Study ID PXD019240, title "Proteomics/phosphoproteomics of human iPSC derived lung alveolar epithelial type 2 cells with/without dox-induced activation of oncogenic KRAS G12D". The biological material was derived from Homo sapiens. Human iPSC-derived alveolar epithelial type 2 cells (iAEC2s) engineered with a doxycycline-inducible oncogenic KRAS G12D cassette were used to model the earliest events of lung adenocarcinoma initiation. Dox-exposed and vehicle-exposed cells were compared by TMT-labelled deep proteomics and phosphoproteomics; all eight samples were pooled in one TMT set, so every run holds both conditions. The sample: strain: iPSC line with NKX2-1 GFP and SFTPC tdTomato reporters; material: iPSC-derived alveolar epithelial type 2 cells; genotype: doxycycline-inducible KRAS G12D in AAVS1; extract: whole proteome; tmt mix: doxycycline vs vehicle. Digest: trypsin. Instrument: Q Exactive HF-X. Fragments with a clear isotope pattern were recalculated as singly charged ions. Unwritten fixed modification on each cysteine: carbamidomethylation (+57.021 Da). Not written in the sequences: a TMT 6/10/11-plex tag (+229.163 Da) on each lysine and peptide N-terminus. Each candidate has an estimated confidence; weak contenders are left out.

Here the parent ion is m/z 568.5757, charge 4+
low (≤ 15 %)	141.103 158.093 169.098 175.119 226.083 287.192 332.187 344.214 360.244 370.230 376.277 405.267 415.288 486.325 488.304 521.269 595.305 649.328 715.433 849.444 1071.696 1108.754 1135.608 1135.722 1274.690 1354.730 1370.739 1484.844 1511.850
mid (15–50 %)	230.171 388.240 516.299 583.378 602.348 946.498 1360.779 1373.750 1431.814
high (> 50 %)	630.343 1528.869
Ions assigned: 141.103 internal-PA-CO, 158.093 y1-NH3, 169.098 internal-PA, 175.119 y1, 230.171 cleaved tag, 287.192 b1, 360.244 a2, 370.230 b2-H2O, 388.240 b2, 415.288 internal-GK, 486.325 internal-AGK, 488.304 a3, 516.299 b3, 521.269 y5, 583.378 internal-PAGK, 602.348 a4, 630.343 b4, 649.328 y6, 849.444 y8, 946.498 y9, 1360.779 y11, 1431.814 y12, 1511.850 y13-NH3, 1528.869 y13
Peptide matches:
1. GTQNIPAGKPSLQTSSAR | almost certain
Modified residues: only the fixed ones
Formula: C91[13C]8H169N27[15N]2O31
Precursor error: -0.5 ppm
Intensity explained: 81%
Backbone bonds with an ion: 12 of 17
From protein: Transcriptional repressor p66-alpha (GATAD2A, Q86YP4)
Protein positions: 196-213
Protein's organism: Homo sapiens
Neutral mass: 2270.274 Da
Residues whose order the peaks leave open: G8-K9, S11-L12, T14-A17